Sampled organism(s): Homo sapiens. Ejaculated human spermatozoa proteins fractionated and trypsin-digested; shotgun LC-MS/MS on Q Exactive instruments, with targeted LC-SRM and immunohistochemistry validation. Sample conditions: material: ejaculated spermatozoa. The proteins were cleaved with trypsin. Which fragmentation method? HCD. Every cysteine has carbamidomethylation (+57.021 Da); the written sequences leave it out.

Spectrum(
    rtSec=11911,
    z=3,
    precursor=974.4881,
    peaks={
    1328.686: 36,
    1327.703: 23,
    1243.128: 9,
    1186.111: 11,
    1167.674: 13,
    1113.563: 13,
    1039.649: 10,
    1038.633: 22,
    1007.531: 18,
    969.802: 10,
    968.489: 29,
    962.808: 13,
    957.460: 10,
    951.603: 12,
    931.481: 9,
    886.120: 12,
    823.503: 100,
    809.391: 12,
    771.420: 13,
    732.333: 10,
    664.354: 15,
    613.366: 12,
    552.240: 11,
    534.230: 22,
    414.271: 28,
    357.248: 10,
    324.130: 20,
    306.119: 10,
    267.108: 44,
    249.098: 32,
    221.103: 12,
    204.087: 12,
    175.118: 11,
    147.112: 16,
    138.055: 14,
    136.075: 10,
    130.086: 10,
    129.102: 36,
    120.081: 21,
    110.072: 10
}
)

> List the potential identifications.
EHGLDKFFQYDTLCESKPLAQGPLK [99%]

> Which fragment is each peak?
immonium H: 110.072
immonium F: 120.081
y1-H2O: 129.102
y1-NH3: 130.086
immonium Y: 136.075
y1: 147.112
b2-H2O: 249.098
b2: 267.108
b3-H2O: 306.119
b3: 324.130
y3: 357.248
y4: 414.271
b5-H2O: 534.230
b5: 552.240
y6: 613.366
y12++: 664.354
b12-H2O++: 732.333
y14++: 771.420
b7-H2O: 809.391
y8: 823.503
y9: 951.603
parent-H2O+++: 968.489
y10: 1038.633
y11: 1167.674
y21++: 1243.128
y12: 1327.703

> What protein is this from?
Cytosolic 5'-nucleotidase 1B (NT5C1B, Q96P26), residues 483 to 507.

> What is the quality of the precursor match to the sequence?
Expected m/z 974.4883; deviation -0.2 ppm.

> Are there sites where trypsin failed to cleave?
Yes, 1; the enzyme did not cut after K6.